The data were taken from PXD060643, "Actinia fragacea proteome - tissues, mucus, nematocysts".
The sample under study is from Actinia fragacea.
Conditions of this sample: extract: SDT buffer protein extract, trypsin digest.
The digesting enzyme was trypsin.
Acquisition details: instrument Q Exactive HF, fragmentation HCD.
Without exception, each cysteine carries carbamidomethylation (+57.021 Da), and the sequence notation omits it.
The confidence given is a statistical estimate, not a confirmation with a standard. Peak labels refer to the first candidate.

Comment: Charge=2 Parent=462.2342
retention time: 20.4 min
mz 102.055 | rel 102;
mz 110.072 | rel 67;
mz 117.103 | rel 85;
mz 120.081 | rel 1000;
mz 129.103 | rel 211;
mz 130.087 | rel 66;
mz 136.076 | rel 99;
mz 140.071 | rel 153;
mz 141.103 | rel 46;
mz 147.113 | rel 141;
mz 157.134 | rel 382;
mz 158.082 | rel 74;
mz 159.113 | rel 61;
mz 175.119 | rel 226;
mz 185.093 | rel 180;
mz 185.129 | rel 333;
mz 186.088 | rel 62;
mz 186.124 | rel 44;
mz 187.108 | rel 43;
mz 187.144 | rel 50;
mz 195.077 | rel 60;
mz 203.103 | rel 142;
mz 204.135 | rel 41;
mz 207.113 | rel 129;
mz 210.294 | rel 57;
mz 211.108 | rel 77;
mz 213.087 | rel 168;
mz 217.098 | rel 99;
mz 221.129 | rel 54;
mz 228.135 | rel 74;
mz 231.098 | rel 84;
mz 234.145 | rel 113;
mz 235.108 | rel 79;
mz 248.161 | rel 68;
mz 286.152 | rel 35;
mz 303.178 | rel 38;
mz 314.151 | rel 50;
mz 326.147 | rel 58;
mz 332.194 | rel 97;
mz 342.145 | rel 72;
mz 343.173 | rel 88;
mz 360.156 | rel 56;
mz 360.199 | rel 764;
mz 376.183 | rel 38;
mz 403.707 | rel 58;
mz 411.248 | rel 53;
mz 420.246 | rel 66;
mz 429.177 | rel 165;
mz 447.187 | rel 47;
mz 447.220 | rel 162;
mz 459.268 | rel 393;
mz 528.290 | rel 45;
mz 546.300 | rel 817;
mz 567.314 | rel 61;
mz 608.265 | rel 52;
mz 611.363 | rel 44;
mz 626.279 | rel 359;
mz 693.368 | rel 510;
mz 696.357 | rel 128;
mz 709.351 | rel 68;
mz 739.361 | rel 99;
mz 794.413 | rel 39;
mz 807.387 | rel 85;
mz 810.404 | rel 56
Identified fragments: y1 +R (175.12), y2 +Q (303.18), y3 +G (360.20), y4 +V (459.27), y5 +S (546.30), y6 +F (693.37), y7 +T (794.41), b2 +ET (231.10), y2-NH3 (286.15), y3-NH3 (343.17), y5-H2O (528.29), b2-H2O (213.09), b3-H2O (360.16), b4-H2O (447.19), a1 (102.06), a2 (203.10), int. SV-CO (159.11), int. GQ (186.09), int. SV (187.11), int. FS-CO (207.11), int. FS-H2O (217.10), int. FS (235.11), immonium F (120.08)
Shortlist:
1. ETFSVGQR: high, 99%
PTMs: none | Molecular formula: C39H62N12O14 | Precursor mass error: +3.2 ppm | Share of listed intensity explained: 54% | Bonds covered: 7 of 7 | Source protein: Ankyrin-3-like (LOC116290152, A0A6P8H994) | Residues: 1109-1116 | Stretches of unproven order: none